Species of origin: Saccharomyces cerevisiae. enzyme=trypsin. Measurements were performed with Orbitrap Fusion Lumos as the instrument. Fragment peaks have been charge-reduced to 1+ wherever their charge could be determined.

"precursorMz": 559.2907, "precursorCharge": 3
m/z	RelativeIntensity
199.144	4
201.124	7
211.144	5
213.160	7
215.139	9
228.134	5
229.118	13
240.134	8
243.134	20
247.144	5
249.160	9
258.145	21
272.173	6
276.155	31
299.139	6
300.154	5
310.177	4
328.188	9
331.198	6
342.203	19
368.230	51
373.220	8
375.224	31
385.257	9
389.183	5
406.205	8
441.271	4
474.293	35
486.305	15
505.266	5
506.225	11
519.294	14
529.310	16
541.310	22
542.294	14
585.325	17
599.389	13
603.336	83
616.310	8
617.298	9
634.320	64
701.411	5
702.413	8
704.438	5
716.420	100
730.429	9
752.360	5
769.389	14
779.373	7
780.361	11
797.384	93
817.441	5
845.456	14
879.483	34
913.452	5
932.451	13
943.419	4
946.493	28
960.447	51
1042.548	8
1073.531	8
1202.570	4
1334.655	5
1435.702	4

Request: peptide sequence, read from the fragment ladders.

Since the precursor at m/z 559.2907 has charge 3+, its neutral mass is 1674.850 Da.

y-ion series, C-terminus onward, starting at 19.018 (water plus a proton):
y2 276.155: +257.137 = a mass that would fit E + K, or R + T
y3 375.224: +99.069 = V
y4 474.293: +99.069 = V
y5 603.336: +129.043 = E
y6 716.420: +113.084 = L/I
y7 879.483: +163.063 = Y
y8 1042.548: +163.065 = Y
Last y -> MH+ (whole peptide): 633.31 = a gap (residues unknown)

Here is the b series, read from the N-terminus and starting from a proton (1.007):
b(n) 406.205: +405.198 = a gap (residues unknown)
b(n) 519.294: +113.089 = L/I
b(n) 634.320: +115.026 = D
b(n) 797.384: +163.064 = Y
b(n) 960.447: +163.063 = Y
b(n) 1073.531: +113.084 = L/I
b(n) 1202.570: +129.039 = E

Partial sequence: <gap 405.198>LDYYLEVV<gap 257.137>. Leu and Ile weigh the same, so both are written L.

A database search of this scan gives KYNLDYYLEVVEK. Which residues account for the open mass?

- KYN: calculated 405.201, observed 405.198
- EK: calculated 257.138, observed 257.137
The whole peptide comes to 1674.850 Da, against 1674.850 measured.

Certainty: almost certain
Marked peaks:
- y6, 716.420
- b6, 797.384
- y5, 603.336
- b5, 634.320
- b7, 960.447
- y4, 474.293
- y7, 879.483
- y2, 276.155
- y3, 375.224
- y2-H2O, 258.145
- LE internal, 243.134
- LEV internal, 342.203
- y5-H2O, 585.325
- a6, 769.389
- b4, 519.294
- LD internal, 229.118
- a7, 932.451
- b6-NH3, 780.361
- YNLD internal, 506.225
- LE-CO internal, 215.139
- b5-NH3, 617.298
- EVV internal, 328.188
- b8, 1073.531
- b3, 406.205
- b5-H2O, 616.310
- y8, 1042.548
- LD-CO internal, 201.124
- b6-H2O, 779.373
- b3-NH3, 389.183
- NL internal, 228.134
- YLEV internal, 505.266
- b9, 1202.570
- EVV-H2O internal, 310.177
- LEVV internal, 441.271
- b7-NH3, 943.419
- VV internal, 199.144